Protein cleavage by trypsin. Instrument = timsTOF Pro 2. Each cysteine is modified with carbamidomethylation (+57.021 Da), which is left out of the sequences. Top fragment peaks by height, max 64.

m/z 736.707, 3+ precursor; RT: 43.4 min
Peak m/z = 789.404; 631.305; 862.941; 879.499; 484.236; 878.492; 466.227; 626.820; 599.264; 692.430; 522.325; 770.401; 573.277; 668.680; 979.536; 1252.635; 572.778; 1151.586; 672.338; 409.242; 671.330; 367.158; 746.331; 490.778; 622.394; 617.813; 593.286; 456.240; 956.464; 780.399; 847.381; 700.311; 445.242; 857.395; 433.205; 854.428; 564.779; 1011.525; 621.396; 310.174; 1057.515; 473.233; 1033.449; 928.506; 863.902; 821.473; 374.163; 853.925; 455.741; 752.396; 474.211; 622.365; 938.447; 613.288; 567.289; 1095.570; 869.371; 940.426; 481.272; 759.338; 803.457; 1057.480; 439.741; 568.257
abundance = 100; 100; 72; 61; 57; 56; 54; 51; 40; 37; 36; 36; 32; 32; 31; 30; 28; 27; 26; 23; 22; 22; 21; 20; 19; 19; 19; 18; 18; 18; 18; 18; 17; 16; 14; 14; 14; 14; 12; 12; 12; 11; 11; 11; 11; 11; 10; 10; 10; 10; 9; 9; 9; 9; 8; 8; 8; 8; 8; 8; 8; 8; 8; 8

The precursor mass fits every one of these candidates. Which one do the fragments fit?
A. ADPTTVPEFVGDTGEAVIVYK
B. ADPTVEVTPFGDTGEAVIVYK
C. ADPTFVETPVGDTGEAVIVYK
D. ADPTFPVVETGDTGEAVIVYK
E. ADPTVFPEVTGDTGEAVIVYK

E, namely ADPTVFPEVTGDTGEAVIVYK.

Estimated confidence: confident, 99%
Fragment matches: 310.174 is y2; 367.158 is b4-H2O; 409.242 is y3; 445.242 is internal PTVF; 456.240 is a5; 466.227 is b5-H2O; 473.233 is internal VFPE; 481.272 is y9-H2O++; 484.236 is b5; 522.325 is y4; 567.289 is y11-H2O++; 599.264 is internal PEVTGD; 613.288 is b6-H2O; 617.813 is y12-H2O++; 621.396 is y5; 626.820 is y12++; 631.305 is b6; 692.430 is y6; 780.399 is y15-H2O++; 789.404 is y15++; 803.457 is y7-H2O; 821.473 is y7; 853.925 is y16-H2O++; 854.428 is y16-NH3++; 857.395 is b8; 862.941 is y16++; 878.492 is y8; 879.499 is y8 13C; 938.447 is b9-H2O; 956.464 is b9; 979.536 is y9; 1011.525 is y19++; 1057.515 is b10; 1151.586 is y11; 1252.635 is y12